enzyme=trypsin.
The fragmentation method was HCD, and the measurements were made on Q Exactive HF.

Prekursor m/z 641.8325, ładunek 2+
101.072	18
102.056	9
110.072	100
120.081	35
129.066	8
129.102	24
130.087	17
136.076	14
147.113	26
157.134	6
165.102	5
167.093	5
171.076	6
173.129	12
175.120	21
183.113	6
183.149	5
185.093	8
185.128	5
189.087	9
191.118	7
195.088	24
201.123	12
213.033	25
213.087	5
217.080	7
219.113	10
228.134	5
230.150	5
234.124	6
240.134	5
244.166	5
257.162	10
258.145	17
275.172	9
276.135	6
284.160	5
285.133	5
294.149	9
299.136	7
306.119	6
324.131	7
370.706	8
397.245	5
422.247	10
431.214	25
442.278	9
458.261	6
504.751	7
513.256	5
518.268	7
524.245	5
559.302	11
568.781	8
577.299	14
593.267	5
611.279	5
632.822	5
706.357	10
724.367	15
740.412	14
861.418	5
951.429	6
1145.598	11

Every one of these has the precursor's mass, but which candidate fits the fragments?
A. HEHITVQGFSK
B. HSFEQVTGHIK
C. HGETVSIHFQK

Candidate C. Match counts for b and y ions: 3 for A, 3 for B and 14 for C.

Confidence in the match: confident
Assigned peaks: 101.07 Q immonium, 102.06 E immonium, 110.07 H immonium, 120.08 F immonium, 129.10 y1-18, 130.09 y1-17, 147.11 y1, 167.09 a2, 173.13 internal TV-28, 183.11 internal TV-18, 195.09 b2, 201.12 internal TV, 257.16 y2-18, 258.15 y2-17, 275.17 y2, 276.14 internal FQ, 285.13 internal HF, 306.12 b3-18, 324.13 b3, 422.25 y3, 431.21 b8(2+), 504.75 b9(2+), 524.25 b5, 559.30 y4, 568.78 b10(2+), 593.27 b6-18, 611.28 b6, 632.82 p-18(2+), 706.36 b7-18, 724.37 b7, 861.42 b8, 1145.60 y10